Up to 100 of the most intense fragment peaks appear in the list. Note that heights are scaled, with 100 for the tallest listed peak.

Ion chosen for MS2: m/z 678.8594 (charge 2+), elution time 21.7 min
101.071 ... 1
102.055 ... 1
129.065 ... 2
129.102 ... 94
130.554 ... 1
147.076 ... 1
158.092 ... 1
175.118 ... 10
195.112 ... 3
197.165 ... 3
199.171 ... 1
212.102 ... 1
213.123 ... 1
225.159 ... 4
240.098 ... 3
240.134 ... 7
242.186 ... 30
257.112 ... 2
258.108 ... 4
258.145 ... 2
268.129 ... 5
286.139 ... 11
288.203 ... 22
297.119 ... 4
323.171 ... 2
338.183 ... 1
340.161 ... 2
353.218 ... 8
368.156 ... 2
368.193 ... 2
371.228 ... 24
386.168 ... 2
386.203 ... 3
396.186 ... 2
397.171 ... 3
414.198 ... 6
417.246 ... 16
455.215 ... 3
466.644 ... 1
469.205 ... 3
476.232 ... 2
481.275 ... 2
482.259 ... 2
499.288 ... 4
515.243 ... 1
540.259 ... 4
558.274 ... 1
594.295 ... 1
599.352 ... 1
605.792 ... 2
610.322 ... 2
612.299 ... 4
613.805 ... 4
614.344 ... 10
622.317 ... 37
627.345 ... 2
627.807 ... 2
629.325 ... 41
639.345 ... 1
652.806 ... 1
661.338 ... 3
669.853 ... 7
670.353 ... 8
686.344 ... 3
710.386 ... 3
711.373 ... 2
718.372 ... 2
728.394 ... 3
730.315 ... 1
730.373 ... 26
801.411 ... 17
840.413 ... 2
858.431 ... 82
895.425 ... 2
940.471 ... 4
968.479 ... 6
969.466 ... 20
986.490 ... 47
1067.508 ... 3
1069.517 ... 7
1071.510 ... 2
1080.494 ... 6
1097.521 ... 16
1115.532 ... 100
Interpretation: LKEQGATPDEIR - very high
Modifications: none; Calculated monoisotopic mass: 1355.7045 Da; Error: -0.2 ppm; Explained intensity: 76%; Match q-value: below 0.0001
Annotation:
ion	m/z
imm(Q)	101.071
imm(E)	102.055
int. GA	129.065
y1-NH3+	158.092
y1+	175.118
b2-NH3+	225.159
int. EQ-H2O	240.098
int. KE-H2O	240.134
b2+	242.186
int. EQ	258.108
int. KE	258.145
y2+	288.203
b3-H2O+	353.218
int. KEQ-H2O	368.193
b3+	371.228
int. EQGA	386.168
int. KEQ	386.203
y3+	417.246
int. PDEI	455.215
b4-H2O+	481.275
b4-NH3+	482.259
b4+	499.288
y4-NH3+	515.243
y10++	558.274
a6+	599.352
b6-NH3+	610.322
y5-NH3+	612.299
y11-NH3++	613.805
y11++	622.317
b6+	627.345
y5+	629.325
precursor-H2O++	669.853
precursor-H2O++ M+1	670.353
b7-H2O+	710.386
b7-NH3+	711.373
b7+	728.394
y6+	730.373
y7+	801.411
y8-H2O+	840.413
y8+	858.431
b9+	940.471
y9-H2O+	968.479
y9-NH3+	969.466
y9+	986.490
b10+	1069.517
y10-H2O+	1097.521
y10+	1115.532

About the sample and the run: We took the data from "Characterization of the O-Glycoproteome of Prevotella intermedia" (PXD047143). The specimen is from Prevotella intermedia ATCC 25611 = DSM 20706. Proteolytic enzyme: trypsin. Mass spectrometer used: Orbitrap Fusion Lumos.